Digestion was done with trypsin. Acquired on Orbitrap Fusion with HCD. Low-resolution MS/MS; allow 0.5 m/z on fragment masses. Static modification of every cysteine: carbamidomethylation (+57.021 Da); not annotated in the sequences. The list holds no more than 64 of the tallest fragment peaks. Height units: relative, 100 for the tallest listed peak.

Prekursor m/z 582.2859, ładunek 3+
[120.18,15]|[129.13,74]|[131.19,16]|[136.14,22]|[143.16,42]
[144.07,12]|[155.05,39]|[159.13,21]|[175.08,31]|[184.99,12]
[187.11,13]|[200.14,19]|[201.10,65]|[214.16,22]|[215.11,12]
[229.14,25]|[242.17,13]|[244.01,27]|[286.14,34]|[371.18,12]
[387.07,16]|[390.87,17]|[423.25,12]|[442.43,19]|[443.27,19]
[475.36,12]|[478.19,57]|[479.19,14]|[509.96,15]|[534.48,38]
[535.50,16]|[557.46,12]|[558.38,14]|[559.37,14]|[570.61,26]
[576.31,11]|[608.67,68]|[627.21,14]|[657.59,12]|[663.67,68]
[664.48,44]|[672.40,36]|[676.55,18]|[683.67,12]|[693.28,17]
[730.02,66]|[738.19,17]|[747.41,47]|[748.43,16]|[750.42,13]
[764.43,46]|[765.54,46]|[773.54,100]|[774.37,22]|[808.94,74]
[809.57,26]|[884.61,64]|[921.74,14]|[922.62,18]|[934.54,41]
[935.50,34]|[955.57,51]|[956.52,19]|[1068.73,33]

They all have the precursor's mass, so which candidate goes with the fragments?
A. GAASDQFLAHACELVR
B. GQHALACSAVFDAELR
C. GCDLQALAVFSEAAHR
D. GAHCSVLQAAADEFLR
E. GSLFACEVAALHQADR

Choose A, GAASDQFLAHACELVR.

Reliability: 0.99
Fragment annotation: 120.18: imm F; 129.13: b2; 175.08: y1; 200.14: b3; 478.19: y8²⁺; 608.67: y10²⁺; 672.40: y11²⁺; 676.55: y5; 730.02: y12²⁺; 747.41: y6; 748.43: y6 M+1; 773.54: y13²⁺; 808.94: y14²⁺; 884.61: y7; 955.57: y8; 956.52: y8 M+1; 1068.73: y9